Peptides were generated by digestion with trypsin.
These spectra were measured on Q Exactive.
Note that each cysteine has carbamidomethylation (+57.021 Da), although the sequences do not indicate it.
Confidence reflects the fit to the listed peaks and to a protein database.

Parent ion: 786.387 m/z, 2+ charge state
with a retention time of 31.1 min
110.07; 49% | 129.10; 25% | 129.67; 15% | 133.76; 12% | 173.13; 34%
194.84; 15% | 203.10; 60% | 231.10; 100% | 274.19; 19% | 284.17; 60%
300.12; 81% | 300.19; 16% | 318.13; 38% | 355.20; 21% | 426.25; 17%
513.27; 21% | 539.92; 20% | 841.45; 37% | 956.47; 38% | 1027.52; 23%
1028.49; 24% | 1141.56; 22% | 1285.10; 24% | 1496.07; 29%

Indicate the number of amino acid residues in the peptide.
A total of 16 residues.

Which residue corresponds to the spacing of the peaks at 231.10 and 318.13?
gap=87.03; residue=serine (S); residue mass=87.03

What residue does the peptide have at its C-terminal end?
Lysine (K).

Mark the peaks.
284.17 y2, 355.20 y3, 426.25 y4, 513.27 y5, 841.45 y9, 956.47 y10, 1027.52 y11, 1141.56 y12, 231.10 b2, 318.13 b3, 129.10 y1-H2O, 300.12 b3-H2O, 203.10 a2, 110.07 immonium H

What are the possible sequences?
TESLNADSAAVSAAHK
Conf.: very high

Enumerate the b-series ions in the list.
b2 and b3.

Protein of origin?
Protein RecA (recA, A0AA87NQ37, Treponema medium), residues 424 to 439.

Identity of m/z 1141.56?
At m/z 1141.56: y12, corresponding to the last 12 residues (NADSAAVSAAHK), charge 1+.